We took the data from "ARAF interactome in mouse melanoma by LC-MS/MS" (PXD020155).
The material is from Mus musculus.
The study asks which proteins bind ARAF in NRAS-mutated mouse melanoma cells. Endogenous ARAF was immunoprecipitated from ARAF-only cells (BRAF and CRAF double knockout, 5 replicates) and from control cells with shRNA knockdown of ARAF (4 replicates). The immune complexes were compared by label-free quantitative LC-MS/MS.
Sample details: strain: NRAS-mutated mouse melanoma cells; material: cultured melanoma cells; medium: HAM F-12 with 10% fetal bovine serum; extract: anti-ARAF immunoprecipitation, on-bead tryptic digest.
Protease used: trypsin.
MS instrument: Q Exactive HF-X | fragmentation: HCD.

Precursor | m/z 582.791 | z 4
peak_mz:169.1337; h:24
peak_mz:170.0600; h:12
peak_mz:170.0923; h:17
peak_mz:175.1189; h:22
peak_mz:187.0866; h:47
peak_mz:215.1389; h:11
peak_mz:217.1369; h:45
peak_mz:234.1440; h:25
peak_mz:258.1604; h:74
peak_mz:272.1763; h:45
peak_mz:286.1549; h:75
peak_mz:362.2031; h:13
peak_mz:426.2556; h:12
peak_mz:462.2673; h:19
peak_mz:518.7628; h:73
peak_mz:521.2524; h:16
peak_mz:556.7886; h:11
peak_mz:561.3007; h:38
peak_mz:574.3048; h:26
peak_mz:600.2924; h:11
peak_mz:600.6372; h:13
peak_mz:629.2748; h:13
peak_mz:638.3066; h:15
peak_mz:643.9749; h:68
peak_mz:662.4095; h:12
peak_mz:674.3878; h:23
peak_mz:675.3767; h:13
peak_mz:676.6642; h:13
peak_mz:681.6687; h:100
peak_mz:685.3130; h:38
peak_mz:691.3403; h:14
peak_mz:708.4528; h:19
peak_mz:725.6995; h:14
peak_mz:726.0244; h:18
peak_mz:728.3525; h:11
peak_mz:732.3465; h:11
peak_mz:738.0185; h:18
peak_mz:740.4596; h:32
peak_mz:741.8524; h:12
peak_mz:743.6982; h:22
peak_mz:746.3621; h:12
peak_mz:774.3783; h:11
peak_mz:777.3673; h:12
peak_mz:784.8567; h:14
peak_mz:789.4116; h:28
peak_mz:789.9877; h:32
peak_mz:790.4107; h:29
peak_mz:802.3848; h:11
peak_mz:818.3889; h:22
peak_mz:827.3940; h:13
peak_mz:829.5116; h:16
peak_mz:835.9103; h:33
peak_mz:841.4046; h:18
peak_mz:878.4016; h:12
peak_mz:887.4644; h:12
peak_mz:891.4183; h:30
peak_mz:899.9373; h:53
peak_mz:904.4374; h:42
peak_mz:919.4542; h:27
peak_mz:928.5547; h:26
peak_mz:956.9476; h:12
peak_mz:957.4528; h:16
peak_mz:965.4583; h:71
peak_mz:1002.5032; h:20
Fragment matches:
  234.1440 y2
  258.1604 a2
  286.1549 b2
  362.2031 y3
  521.2524 y9++
  561.3007 y5
  600.2924 y16+++
  643.9749 y17+++
  674.3878 y6
  681.6687 y18+++
  743.6982 y19+++
  789.4116 y7
  827.3940 y15-NH3++
  835.9103 y15++
  891.4183 y16-NH3++
  899.9373 y16++
  904.4374 y8
  956.9476 y17-NH3++
  957.4528 y17-NH3++ 13C
  965.4583 y17++
ID: VWIMQSERGISHDDIAQQSK
Posterior probability: 0.99
Modified residues: none
Elemental formula: C99H158N30O33S
Explained intensity: 46%
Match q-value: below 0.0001
Protein match: C3H1-type domain-containing protein (Zc3h7a, Q3UBH9)
Protein positions: 659-678
Protein's organism: Mus musculus
Precursor neutral mass: 2327.135 Da
Stretches of unproven order: S6-S11, A16-Q17, S19-K20